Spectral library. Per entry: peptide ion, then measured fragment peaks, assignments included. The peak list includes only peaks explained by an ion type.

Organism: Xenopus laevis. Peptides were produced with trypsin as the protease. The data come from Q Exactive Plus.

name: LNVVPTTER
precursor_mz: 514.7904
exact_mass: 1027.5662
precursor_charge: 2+
mz_array: [228.1335, 603.3075, 86.0967, 702.3751, 327.2006, 801.4403, 72.0812, 175.1181, 211.1068, 313.1876, 302.1584]
intensity_array: [100, 99, 46, 36, 32, 25, 21, 18, 14, 5, 4]
label: ["b2", "y5", "L/I immonium", "y6", "b3", "y7", "V immonium", "y1", "b2-NH3", "internal NVV", "y5 2+"]
Match confidence: 0.99

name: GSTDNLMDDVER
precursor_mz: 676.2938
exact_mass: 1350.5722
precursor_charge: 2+
mz_array: [764.3234, 633.2833, 877.4086, 518.2568, 175.1189, 991.4526, 403.2298, 1106.4833, 458.1509, 228.0979, 217.0822, 304.1606, 145.0609, 331.1235, 230.0770, 200.1392, 127.0503, 313.1134, 343.1233, 1089.4414, 571.2410, 117.0661, 228.1345, 361.1334, 287.1341]
intensity_array: [100, 47, 29, 28, 28, 25, 24, 17, 17, 11, 10, 9, 9, 8, 7, 7, 6, 6, 6, 6, 5, 5, 4, 4, 4]
label: ["y6", "y5", "y7", "y4", "y1", "y8", "y3", "y9", "b5-NH3", "b3-H2O", "internal TD", "y2", "b2", "internal TDN", "internal DN", "internal NL-CO", "b2-H2O", "internal TDN-H2O", "b4-H2O", "y9-NH3", "b6-NH3", "a2", "internal NL", "b4", "y2-NH3"]
Match confidence: 0.99

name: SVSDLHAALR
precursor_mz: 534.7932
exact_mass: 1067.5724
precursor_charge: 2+
mz_array: [159.1121, 882.4764, 187.1065, 110.0710, 567.3325, 284.1703, 680.4186, 430.2737, 441.7395, 86.0965, 340.7113, 175.1180, 359.2393]
intensity_array: [100, 56, 35, 34, 32, 26, 24, 22, 12, 12, 9, 9, 7]
label: ["a2", "y8", "b2", "H immonium", "y5", "y5 2+", "y6", "y4", "y8 2+", "L/I immonium", "y6 2+", "y1", "y3"]
Match confidence: 0.99